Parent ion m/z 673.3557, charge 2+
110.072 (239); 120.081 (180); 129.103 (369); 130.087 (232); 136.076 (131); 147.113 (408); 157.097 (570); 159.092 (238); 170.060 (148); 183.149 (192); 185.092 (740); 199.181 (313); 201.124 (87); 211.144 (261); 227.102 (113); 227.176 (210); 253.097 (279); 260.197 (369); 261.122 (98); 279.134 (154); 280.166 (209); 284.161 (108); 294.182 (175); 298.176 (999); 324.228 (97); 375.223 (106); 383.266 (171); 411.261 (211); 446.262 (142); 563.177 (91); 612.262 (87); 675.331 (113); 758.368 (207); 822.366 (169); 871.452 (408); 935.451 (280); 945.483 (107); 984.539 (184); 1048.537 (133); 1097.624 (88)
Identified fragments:
y1+ +K: 147.11
y2+ +L: 260.20
y3+ +D: 375.22
y4+ +A: 446.26
y6+ +ND: 675.33
y7+ +M[Oxidation]: 822.37
y8+ +I: 935.45
y9+ +I: 1048.54
b2+ +SP: 185.09
b3+ +L: 298.18
b4+ +I: 411.26
y1-H2O+: 129.10
y1-NH3+: 130.09
y7-CH4SO+: 758.37
y8-CH4SO+: 871.45
y9-CH4SO+: 984.54
y10-CH4SO+: 1097.62
b3-H2O+: 280.17
a2+: 157.10
a4+: 383.27
internal PL-CO: 183.15
internal LI-CO: 199.18
internal PL: 211.14
internal LI: 227.18
internal PLI: 324.23
Leading candidate: SPLIIM[Oxidation]NDADLK (prob. 99%)
Mods: oxidation on M6
Calculated mass: 1344.6959 Da
Matched intensity: 76%
Cleavages seen: 9 of 11
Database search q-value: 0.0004
Neutral mass: 1344.697 Da
Order taken from the database: S1-P2, N7-D8

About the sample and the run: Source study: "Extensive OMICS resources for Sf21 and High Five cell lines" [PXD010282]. Species listed for the study: Spodoptera frugiperda and Trichoplusia ni. Sample conditions: strain: Sf21; material: cells; extract: tryptic peptides, high pH reversed-phase prefractionated; method: MaxQuant Andromeda peak list, HCD FTMS. Proteolysis: trypsin. Charge deconvolution was applied to those fragments whose charge was readable.